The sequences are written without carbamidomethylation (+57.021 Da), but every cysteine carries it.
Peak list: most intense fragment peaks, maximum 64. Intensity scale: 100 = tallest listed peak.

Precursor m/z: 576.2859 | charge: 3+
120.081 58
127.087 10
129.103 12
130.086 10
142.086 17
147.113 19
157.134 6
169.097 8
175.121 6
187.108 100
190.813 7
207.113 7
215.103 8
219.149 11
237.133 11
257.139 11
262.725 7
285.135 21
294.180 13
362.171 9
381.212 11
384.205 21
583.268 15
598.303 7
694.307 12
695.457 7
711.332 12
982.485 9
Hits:
1) DVFVHFSAIQSDSFK, 99%
Elemental formula: C80H115N19O24; Calculated mass: 1725.8362 Da; Precursor error: -0.2 ppm; Cleavages seen: 9 of 14; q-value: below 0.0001; Taxon: Proteus mirabilis; Order not shown by the fragments: D1-V2, V4-H5, S7-I9, S11-D12
Marked peaks: 120.081 is imm(F) | 129.103 is y1-H2O | 130.086 is y1-NH3 | 147.113 is y1 | 187.108 is a2 | 215.103 is b2 | 237.133 is int VH | 257.139 is int HF-CO | 285.135 is int HF | 294.180 is y2 | 362.171 is b3 | 381.212 is y3 | 384.205 is int FVH | 583.268 is y5 | 598.303 is b5 | 694.307 is y6-NH3 | 711.332 is y6 | 982.485 is y9

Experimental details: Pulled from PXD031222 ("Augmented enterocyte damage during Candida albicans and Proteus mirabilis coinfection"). The study covers Candida albicans and Proteus mirabilis HI4320. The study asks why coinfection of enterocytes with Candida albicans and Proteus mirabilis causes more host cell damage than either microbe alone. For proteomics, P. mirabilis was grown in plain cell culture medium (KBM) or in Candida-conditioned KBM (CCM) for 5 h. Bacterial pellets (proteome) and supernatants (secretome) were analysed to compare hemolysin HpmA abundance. Sample details: strain: HI4320; medium: KBM cell culture medium; treatment: none (unconditioned medium); time: 5 h. The peptides result from digestion with trypsin. Run on Q Exactive HF.